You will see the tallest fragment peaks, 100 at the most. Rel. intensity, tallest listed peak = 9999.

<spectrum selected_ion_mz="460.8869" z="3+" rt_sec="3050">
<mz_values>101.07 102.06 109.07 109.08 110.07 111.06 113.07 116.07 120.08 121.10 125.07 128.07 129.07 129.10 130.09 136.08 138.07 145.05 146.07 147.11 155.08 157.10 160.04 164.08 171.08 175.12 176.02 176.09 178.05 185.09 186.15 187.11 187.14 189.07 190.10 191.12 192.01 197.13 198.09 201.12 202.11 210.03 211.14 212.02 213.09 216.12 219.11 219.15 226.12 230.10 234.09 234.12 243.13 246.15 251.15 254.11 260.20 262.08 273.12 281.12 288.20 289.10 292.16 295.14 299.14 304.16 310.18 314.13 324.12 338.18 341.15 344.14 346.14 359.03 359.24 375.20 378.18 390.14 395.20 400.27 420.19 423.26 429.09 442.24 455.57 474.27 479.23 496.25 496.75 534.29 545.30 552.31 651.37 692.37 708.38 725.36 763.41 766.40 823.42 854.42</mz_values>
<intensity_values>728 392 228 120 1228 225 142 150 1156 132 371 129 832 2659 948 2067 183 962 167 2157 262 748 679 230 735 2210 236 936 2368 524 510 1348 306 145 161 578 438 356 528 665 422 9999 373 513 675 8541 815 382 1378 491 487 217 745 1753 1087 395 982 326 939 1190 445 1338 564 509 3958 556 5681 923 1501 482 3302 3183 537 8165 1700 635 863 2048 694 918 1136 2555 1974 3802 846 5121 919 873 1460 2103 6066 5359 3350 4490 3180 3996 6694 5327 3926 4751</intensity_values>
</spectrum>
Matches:
#1 GAC(cam)TPQDVEIYK (prob. 0.99)
Formula: C59H93N15O21S
Calculated monoisotopic mass: 1379.6391 Da
Share of listed intensity explained: 27%
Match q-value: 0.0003
Protein match: AB hydrolase-1 domain-containing protein (CHLRE_12g540550v5, A0A2K3D6X9)
Protein positions: 264-275
Protein's organism: Chlamydomonas reinhardtii
Precursor neutral mass: 1379.639 Da
Ions assigned: a2 = 101.07; immonium E = 102.06; b2-H2O = 111.06; b2 = 129.07; y1-H2O = 129.10; y1-NH3 = 130.09; immonium Y = 136.08; y1 = 147.11; b3 = 289.10; y2-H2O = 292.16; y2 = 310.18; int(PQD) = 341.15; int(DVE) = 344.14; b4 = 390.14; y3 = 423.26; y8++ = 496.25; y4-H2O = 534.29; y4 = 552.31; y5 = 651.37; y6 = 766.40
Apparently also in the isolation window: GVAFAVAER/2 at m/z 460.26, with b2 = 157.10; y1 = 175.12; y2 = 304.16; y3 = 375.20; y4 = 474.27; b6 = 545.30; y6 = 692.37; y7 = 763.41

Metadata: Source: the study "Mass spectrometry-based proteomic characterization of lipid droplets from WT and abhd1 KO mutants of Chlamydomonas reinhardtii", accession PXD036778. The sample was taken from Chlamydomonas reinhardtii. Sample details: material: isolated lipid droplets; treatment: nitrogen starvation; genotype: wild type. Peptides were produced with trypsin as the protease. Run on Q Exactive HF.